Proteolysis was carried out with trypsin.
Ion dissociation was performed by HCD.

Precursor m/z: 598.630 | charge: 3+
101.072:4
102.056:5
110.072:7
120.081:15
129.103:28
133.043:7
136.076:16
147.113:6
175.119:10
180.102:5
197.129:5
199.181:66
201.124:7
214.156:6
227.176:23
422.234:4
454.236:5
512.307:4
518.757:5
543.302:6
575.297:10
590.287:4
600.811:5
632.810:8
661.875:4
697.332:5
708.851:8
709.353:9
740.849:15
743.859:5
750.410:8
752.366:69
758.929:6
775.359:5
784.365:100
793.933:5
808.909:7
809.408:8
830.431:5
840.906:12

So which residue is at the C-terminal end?
Arginine, written R.

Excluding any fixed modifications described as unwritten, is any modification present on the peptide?
Yes, as follows: oxidation on M10 and carbamidomethylation on C14.

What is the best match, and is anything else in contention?
1. LLSSEDIEGM[Oxidation]RLVC[Carbamidomethyl]R 90%

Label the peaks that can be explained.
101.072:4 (?)
102.056:5 (imm E)
110.072:7 (?)
120.081:15 (?)
129.103:28 (?)
133.043:7 (imm C(cam))
136.076:16 (?)
147.113:6 (?)
175.119:10 (y1)
180.102:5 (?)
197.129:5 (?)
199.181:66 (a2)
201.124:7 (internal LS)
214.156:6 (?)
227.176:23 (b2)
422.234:4 (y7-CH4SO(2+))
454.236:5 (y7(2+))
512.307:4 (?)
518.757:5 (y8(2+))
543.302:6 (y9-CH4SO(2+))
575.297:10 (y9(2+))
590.287:4 (?)
600.811:5 (y10-CH4SO(2+))
632.810:8 (y10(2+))
661.875:4 (?)
697.332:5 (y11(2+))
708.851:8 (y12-CH4SO(2+))
709.353:9 (y12-CH4SO(2+) isotope)
740.849:15 (y12(2+))
743.859:5 (?)
750.410:8 (?)
752.366:69 (y13-CH4SO(2+))
758.929:6 (?)
775.359:5 (y13-H2O(2+))
784.365:100 (y13(2+))
793.933:5 (?)
808.909:7 (y14-CH4SO(2+))
809.408:8 (y14-CH4SO(2+) isotope)
830.431:5 (?)
840.906:12 (y14(2+))

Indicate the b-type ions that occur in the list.
b2.

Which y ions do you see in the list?
y1, y7, y8, y9, y10, y11, y12, y13 and y14.

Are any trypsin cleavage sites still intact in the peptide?
n = 1; after R11.

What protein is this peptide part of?
Methionine aminopeptidase 1 (METAP1, P53582), residues 130 to 144.